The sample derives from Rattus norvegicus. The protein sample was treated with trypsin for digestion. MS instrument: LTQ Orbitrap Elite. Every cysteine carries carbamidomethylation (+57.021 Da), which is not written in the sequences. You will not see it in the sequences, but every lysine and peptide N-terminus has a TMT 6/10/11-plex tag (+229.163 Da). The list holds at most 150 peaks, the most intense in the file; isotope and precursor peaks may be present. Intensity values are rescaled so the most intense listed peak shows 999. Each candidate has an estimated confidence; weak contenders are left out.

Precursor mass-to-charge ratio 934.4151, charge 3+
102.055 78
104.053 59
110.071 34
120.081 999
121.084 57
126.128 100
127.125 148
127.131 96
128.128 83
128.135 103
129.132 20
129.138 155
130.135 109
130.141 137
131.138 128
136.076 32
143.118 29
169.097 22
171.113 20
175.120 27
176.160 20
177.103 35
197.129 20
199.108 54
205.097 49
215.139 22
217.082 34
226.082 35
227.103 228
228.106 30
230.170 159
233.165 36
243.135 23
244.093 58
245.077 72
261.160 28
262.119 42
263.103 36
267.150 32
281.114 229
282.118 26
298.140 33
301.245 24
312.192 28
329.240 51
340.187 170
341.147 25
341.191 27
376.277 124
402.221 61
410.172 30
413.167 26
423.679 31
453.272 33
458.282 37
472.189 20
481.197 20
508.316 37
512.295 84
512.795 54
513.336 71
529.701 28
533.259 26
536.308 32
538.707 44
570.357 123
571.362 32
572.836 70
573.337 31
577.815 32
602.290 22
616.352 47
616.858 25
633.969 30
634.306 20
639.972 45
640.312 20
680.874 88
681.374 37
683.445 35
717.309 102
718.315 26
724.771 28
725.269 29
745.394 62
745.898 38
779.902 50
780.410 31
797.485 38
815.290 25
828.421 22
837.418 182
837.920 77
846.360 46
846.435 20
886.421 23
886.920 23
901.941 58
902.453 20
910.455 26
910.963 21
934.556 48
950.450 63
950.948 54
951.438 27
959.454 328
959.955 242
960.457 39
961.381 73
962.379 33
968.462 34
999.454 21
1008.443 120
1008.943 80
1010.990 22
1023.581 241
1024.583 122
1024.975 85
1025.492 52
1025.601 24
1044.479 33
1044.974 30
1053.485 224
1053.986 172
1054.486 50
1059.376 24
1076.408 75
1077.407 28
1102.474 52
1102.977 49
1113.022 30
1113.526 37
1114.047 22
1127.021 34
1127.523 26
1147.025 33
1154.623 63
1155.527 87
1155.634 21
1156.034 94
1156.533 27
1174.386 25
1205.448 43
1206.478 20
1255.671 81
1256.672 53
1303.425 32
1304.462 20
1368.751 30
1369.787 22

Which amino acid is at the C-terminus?
Aspartate, i.e. D.

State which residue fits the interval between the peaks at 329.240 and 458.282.
A difference of 129.042 is observed; it matches glutamate (E), residue mass 129.043.

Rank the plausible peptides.
1. VEAKEESEES(+79.97)DEDMGFGLFD	almost certain, 99%

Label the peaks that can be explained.
y2 (281.114), b1 (329.240), b2 (458.282), b5 2+ (508.316), b6 2+ (572.836), b7 2+ (616.352), b8 2+ (680.874), b9 2+ (745.394), b13 2+ (1008.443), b15 2+ (1102.474), y2-H2O (263.103), b10-H3PO4 2+ (779.902), b11-H3PO4 2+ (837.418), b12-H3PO4 2+ (901.941), b13-H3PO4 2+ (959.454), b14-H3PO4 2+ (1024.975), b15-H3PO4 2+ (1053.485), b16-H3PO4 2+ (1127.021), b17-H3PO4 2+ (1155.527), a1 (301.245), internal GL-CO (143.118), internal GL (171.113), internal GF-CO (177.103), internal GF (205.097), internal ES (217.082), internal LF-CO (233.165), internal DE (245.077), internal LF (261.160), internal GFG (262.119), immonium E (102.055), immonium M (104.053), immonium F (120.081), cleaved tag (230.170), tag reporter (126.128), tag reporter (127.125), tag reporter (127.131), tag reporter (128.128), tag reporter (128.135), tag reporter (129.132), tag reporter (129.138), tag reporter (130.135), tag reporter (130.141), tag reporter (131.138), immonium F iso1 (121.084), y2 iso1 (282.118), b6 2+ iso1 (573.337), b7 2+ iso1 (616.858), b8 2+ iso1 (681.374), b9 2+ iso1 (745.898), b10-H3PO4 2+ iso1 (780.410), b11-H3PO4 2+ iso1 (837.920), b13-H3PO4 2+ iso1 (959.955), b13-H3PO4 2+ iso2 (960.457), b13 2+ iso1 (1008.943), b15-H3PO4 2+ iso1 (1053.986), b15-H3PO4 2+ iso2 (1054.486), b15 2+ iso1 (1102.977), b16-H3PO4 2+ iso1 (1127.523), b17-H3PO4 2+ iso1 (1156.034), b17-H3PO4 2+ iso2 (1156.533)

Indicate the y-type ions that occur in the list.
y2.